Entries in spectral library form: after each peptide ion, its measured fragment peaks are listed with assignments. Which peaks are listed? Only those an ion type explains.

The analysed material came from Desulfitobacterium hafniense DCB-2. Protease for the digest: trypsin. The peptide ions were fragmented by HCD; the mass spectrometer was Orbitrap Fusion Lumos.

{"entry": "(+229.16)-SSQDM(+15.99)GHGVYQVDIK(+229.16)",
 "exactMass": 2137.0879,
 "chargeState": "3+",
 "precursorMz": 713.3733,
 "data": [[110.072, 945, "imm H"], [136.076, 237, "imm Y"], [167.093, 296, "int(GH-CO)"], [195.088, 202, "int(GH)"], [230.171, 664, "intact tag"], [252.110, 56, "int(GHG)"], [289.208, 49, "a1"], [292.130, 153, "int(YQ)"], [294.157, 56, "int(HGV)"], [317.203, 93, "b1"], [343.162, 53, "int(QVD)"], [376.277, 648, "y1"], [404.236, 99, "b2"], [489.362, 915, "y2"], [494.723, 332, "b7(2+)"], [504.300, 76, "a3"], [523.234, 435, "b8(2+)"], [532.295, 141, "b3"], [572.769, 120, "b9(2+)"], [604.389, 590, "y3"], [619.327, 122, "a4"], [647.322, 999, "b4"], [703.457, 356, "y4"], [730.360, 162, "b5-CH4SO"], [787.381, 769, "b6-CH4SO"], [794.357, 147, "b5"], [813.504, 66, "y5-H2O"], [814.492, 146, "y5-NH3"], [831.516, 213, "y5"], [851.379, 351, "b6"], [924.440, 57, "b7-CH4SO"], [981.463, 71, "b8-CH4SO"], [994.580, 358, "y6"], [1093.648, 56, "y7"], [1150.670, 128, "y8"]]}
Probability correct: 0.99

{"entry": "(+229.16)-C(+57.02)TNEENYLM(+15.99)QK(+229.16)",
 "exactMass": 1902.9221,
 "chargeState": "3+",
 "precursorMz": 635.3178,
 "data": [[102.055, 126, "imm E"], [136.076, 999, "imm Y"], [230.171, 758, "intact tag"], [326.189, 70, "y3(2+)"], [362.207, 77, "a1"], [376.277, 638, "y1"], [390.203, 201, "b1"], [487.310, 303, "y2-NH3"], [491.251, 137, "b2"], [504.337, 525, "y2"], [587.374, 639, "y3-CH4SO"], [605.294, 269, "b3"], [651.372, 248, "y3"], [700.458, 252, "y4-CH4SO"], [706.343, 148, "a4"], [734.337, 568, "b4"], [764.458, 89, "y4"], [835.385, 110, "a5"], [863.380, 571, "b5"], [949.428, 140, "a6"], [960.402, 102, "b6-NH3"], [977.423, 942, "b6"], [1112.492, 144, "a7"], [1140.488, 138, "b7"]]}
Probability correct: 0.99

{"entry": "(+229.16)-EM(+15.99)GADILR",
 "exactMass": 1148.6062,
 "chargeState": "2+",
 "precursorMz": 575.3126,
 "data": [[112.087, 12, "imm R-NH3"], [158.093, 49, "y1-NH3"], [175.120, 285, "y1"], [230.171, 112, "intact tag"], [244.094, 14, "int(GAD)"], [271.178, 71, "y2-NH3"], [288.204, 28, "y2"], [331.219, 188, "a1"], [359.214, 86, "b1"], [384.262, 15, "y3-NH3"], [401.289, 311, "y3"], [442.252, 20, "b2-CH4SO"], [499.274, 22, "b3-CH4SO"], [516.316, 13, "y4"], [543.314, 999, "prec-CH4SO(2+)"], [563.272, 16, "b3"], [570.311, 39, "b4-CH4SO"], [587.351, 18, "y5"], [644.375, 94, "y6"], [685.338, 547, "b5-CH4SO"], [727.412, 116, "y7-CH4SO"], [749.337, 135, "b5"], [798.423, 147, "b6-CH4SO"], [862.421, 36, "b6"], [911.506, 37, "b7-CH4SO"]]}
Probability correct: 0.99

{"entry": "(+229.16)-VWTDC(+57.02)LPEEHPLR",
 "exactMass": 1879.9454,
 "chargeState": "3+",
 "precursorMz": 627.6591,
 "data": [[110.072, 173, "imm H"], [133.044, 250, "imm C(cam)"], [159.092, 37, "imm W"], [175.120, 199, "y1"], [183.150, 76, "int(LP-CO)"], [199.108, 117, "int(PE-CO)"], [211.145, 62, "int(LP)"], [227.103, 129, "int(PE)"], [230.171, 275, "intact tag"], [235.120, 42, "int(HP)"], [249.099, 49, "int(EH-H2O)"], [267.110, 74, "int(EH)"], [271.177, 36, "y2-NH3"], [301.245, 133, "a1"], [329.240, 373, "b1"], [356.147, 92, "int(PEE)"], [368.231, 125, "y3-NH3"], [378.142, 39, "int(EEH-H2O)"], [385.257, 351, "y3"], [396.153, 30, "int(EEH)"], [439.232, 117, "y7(2+)"], [487.327, 29, "a2"], [493.206, 129, "int(PEEH)"], [505.290, 48, "y4-NH3"], [515.320, 270, "b2"], [522.316, 356, "y4"], [588.373, 34, "a3"], [598.357, 78, "b3-H2O"], [616.368, 200, "b3"], [633.350, 36, "y5-H2O"], [651.359, 216, "y5"], [713.384, 38, "b4-H2O"], [731.395, 992, "b4"], [762.391, 37, "y6-H2O"], [780.402, 200, "y6"], [859.445, 32, "y7-H2O"], [860.430, 71, "y7-NH3"], [863.431, 334, "a5"], [877.455, 999, "y7"], [891.426, 434, "b5"], [976.515, 68, "a6"], [990.538, 41, "y8"], [1004.510, 72, "b6"]]}
Probability correct: 0.99